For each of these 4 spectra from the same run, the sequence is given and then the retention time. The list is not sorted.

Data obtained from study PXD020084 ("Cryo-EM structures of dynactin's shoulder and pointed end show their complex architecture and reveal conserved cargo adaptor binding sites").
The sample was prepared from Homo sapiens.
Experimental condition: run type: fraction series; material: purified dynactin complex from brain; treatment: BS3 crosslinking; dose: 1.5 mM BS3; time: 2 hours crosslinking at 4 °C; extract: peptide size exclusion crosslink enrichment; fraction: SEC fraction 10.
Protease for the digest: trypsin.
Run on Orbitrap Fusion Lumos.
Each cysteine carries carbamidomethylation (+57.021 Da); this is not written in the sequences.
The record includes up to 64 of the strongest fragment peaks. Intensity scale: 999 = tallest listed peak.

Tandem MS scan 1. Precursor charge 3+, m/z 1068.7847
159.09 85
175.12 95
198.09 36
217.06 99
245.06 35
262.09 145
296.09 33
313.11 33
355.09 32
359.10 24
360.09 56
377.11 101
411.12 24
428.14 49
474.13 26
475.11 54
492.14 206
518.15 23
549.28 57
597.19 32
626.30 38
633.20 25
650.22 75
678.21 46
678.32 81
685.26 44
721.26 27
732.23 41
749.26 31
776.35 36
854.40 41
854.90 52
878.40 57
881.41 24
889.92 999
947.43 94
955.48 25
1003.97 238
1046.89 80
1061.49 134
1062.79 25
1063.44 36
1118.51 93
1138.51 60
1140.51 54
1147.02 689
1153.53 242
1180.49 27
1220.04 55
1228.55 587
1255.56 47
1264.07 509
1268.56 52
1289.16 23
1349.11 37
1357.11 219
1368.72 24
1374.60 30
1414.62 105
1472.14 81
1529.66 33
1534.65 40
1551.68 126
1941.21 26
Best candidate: M[Oxidation]NDDWAYGNDIDARPWDFQAEECTLR
Confidence: very high, 99%
Competing matches: none close
Annotation: y1 at 175.12; y4 at 549.28; y5 at 678.32; y7 at 878.40; y9 at 1153.53; y10 at 1268.56; y12 at 1551.68; y12^2 at 776.35; y13^2 at 854.40; y14^2 at 889.92; y15^2 at 947.43; y16^2 at 1003.97; y17^2 at 1061.49; y18^2 at 1118.51; y19^2 at 1147.02; y20^2 at 1228.55; y21^2 at 1264.07; y22^2 at 1357.11; y23^2 at 1414.62; y24^2 at 1472.14; b2 at 262.09; b3 at 377.11; b4 at 492.14; b5 at 678.21; b6 at 749.26; y12-NH3 at 1534.65; y14-NH3^2 at 881.41; y19-NH3^2 at 1138.51; y20-NH3^2 at 1220.04; y21-NH3^2 at 1255.56; b2-CH4SO at 198.09; b2-NH3 at 245.06; b3-CH4SO at 313.11; b3-H2O at 359.10; b3-NH3 at 360.09; b4-CH4SO at 428.14; b4-H2O at 474.13; b4-NH3 at 475.11; b6-CH4SO at 685.26; b6-NH3 at 732.23; a5 at 650.22; a6 at 721.26; p-H2O^3 at 1062.79; imm. W at 159.09; y13^2 isotope at 854.90
RT: 53.6 min

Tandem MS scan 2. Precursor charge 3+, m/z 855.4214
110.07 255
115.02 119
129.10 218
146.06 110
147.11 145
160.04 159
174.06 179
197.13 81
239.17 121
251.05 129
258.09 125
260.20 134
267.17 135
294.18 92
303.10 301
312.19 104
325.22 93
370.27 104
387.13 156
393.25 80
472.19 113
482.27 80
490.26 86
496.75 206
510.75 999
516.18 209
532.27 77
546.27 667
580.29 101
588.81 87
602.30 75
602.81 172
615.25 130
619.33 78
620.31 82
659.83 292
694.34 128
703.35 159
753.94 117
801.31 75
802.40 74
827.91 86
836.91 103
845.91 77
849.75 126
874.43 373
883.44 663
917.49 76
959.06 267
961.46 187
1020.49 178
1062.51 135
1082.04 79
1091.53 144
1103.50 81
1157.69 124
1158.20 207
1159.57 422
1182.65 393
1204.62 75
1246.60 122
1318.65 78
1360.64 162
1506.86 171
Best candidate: [Acetyl]-MEVPRLDHALNSPTSPCEEVIK
Confidence: very high, 99%
Competing matches: none close
Annotation: y1 at 147.11; y2 at 260.20; y7 at 874.43; y8 at 961.46; y9 at 1062.51; y10 at 1159.57; y10^2 at 580.29; y11 at 1246.60; y12 at 1360.64; y19^2 at 1082.04; b1 at 174.06; b2 at 303.10; b7 at 883.44; b8 at 1020.49; b8^2 at 510.75; b9 at 1091.53; b9^2 at 546.27; b10 at 1204.62; b10^2 at 602.81; b11 at 1318.65; b11^2 at 659.83; b12^2 at 703.35; b14^2 at 802.40; b15^2 at 845.91; b19^2 at 1103.50; y1-H2O at 129.10; b12-H2O^2 at 694.34; b15-H2O^2 at 836.91; a1 at 146.06; p-NH3^3 at 849.75; internal VP at 197.13; internal PC at 258.09; internal PCE at 387.13; internal EVPR at 482.27; internal PCEE at 516.18; internal PCEEV at 615.25; internal PRLDH at 619.33; imm. H at 110.07
RT: 44.6 min

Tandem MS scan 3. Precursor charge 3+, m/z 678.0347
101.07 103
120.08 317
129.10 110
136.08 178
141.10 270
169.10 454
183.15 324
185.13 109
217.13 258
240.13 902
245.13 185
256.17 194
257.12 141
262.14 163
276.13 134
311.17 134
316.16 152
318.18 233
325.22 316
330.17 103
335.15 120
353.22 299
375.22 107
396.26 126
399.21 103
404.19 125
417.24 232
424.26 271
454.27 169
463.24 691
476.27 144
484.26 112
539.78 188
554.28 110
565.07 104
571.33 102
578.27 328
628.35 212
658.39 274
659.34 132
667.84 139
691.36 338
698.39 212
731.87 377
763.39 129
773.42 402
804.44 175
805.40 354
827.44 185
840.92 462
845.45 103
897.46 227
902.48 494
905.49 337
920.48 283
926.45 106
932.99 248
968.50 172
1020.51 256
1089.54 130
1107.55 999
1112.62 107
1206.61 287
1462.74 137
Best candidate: KPEVPFFGPLFDGAIVNGK
Confidence: very high, 99%
Competing matches: none close
Annotation: y3 at 318.18; y4 at 417.24; y7 at 658.39; y8 at 773.42; y9 at 920.48; b4 at 454.27; b6 at 698.39; b7 at 845.45; b8 at 902.48; b10 at 1112.62; y1-H2O at 129.10; b3-H2O^2 at 169.10; b7-H2O at 827.44; imm. F at 120.08
RT: 61.9 min

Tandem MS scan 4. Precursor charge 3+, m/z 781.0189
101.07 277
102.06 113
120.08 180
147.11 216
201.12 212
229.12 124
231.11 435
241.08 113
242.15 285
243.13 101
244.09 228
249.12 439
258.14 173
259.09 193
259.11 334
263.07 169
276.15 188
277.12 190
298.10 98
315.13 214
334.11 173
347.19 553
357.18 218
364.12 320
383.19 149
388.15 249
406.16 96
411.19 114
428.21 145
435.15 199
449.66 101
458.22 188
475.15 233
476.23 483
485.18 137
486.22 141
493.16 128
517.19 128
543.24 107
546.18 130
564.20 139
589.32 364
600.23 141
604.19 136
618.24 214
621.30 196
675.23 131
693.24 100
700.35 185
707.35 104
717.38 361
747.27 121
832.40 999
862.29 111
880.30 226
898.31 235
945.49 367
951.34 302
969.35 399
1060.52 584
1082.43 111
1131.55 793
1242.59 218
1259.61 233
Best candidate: EFEETM[Oxidation]DALQADIDQLEAEK
Confidence: very high, 99%
Competing matches: none close
Annotation: y1 at 147.11; y2 at 276.15; y3 at 347.19; y4 at 476.23; y5 at 589.32; y6 at 717.38; y7 at 832.40; y8 at 945.49; y9 at 1060.52; y10 at 1131.55; y11 at 1259.61; b2 at 277.12; b3 at 406.16; b7 at 898.31; b8 at 969.35; b9 at 1082.43; y2-H2O at 258.14; y4-H2O at 458.22; y6-NH3 at 700.35; y11-NH3 at 1242.59; y11-H2O^2 at 621.30; b2-H2O at 259.11; b3-H2O at 388.15; b4-H2O at 517.19; b5-H2O at 618.24; b7-H2O at 880.30; b8-H2O at 951.34; a1 at 102.06; a2 at 249.12; internal DI-CO at 201.12; internal DI at 229.12; internal EE-H2O at 241.08; internal LQ at 242.15; internal LE at 243.13; internal DQ at 244.09; internal EE at 259.09; internal M[Oxidation]D at 263.07; internal QAD at 315.13; internal M[Oxidation]DA at 334.11; internal IDQ at 357.18; internal TM[Oxidation]D at 364.12; internal DALQ at 428.21; internal TM[Oxidation]DA at 435.15; internal DQLE at 486.22; internal ETM[Oxidation]D at 493.16; imm. Q at 101.07; imm. F at 120.08
RT: 59.2 min